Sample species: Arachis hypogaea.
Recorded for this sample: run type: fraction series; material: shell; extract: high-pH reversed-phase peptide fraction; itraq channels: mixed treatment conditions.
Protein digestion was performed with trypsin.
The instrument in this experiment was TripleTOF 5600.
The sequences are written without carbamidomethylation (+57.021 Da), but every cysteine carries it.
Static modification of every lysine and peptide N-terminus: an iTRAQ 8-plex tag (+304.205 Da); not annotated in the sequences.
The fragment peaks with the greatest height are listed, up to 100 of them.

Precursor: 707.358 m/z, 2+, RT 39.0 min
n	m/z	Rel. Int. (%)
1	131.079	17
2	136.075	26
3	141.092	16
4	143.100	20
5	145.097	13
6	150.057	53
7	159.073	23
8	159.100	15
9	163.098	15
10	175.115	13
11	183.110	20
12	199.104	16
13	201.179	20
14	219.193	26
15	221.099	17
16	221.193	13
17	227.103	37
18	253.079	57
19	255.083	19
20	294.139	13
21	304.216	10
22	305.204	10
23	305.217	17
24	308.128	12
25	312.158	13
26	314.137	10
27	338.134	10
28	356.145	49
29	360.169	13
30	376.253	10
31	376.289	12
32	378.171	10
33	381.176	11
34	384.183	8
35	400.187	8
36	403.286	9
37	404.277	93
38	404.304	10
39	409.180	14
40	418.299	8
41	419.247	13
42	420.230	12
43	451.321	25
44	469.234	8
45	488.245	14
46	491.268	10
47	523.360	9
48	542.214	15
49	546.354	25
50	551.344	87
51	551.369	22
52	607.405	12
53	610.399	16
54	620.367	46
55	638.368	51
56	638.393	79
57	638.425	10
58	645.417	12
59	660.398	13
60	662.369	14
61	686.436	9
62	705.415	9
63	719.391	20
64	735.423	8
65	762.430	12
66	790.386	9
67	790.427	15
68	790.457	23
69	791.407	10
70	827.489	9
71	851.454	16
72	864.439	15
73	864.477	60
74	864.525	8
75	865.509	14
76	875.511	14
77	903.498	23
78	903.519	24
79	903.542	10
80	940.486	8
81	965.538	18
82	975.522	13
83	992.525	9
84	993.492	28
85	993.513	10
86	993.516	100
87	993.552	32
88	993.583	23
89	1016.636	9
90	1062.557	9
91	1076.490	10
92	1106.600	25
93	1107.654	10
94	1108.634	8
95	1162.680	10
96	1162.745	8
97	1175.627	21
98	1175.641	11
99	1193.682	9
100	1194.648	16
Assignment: VFSPEEISAM
Assignment confidence: very strong
Competing matches: none
Modifications: only the fixed ones | Monoisotopic mass: 1412.7164 Da | Explained intensity: 36% | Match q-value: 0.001 | Observed mass: 1412.701 Da | Specificity: one end was not made by the enzyme | Order not shown by the fragments: none
Interpreted peaks: y1 (150.057); y2 (221.099); y3 (308.128); internal SPE (314.137); internal PEE-H2O (338.134); internal PEE (356.145); a1 (376.289); b1 (404.277); a2 (523.360); b2 (551.344); b3-H2O (620.367); b3 (638.393); b4 (735.423); b5 (864.477); b6-H2O (975.522); b6 (993.516); b7 (1106.600); b8-H2O (1175.627)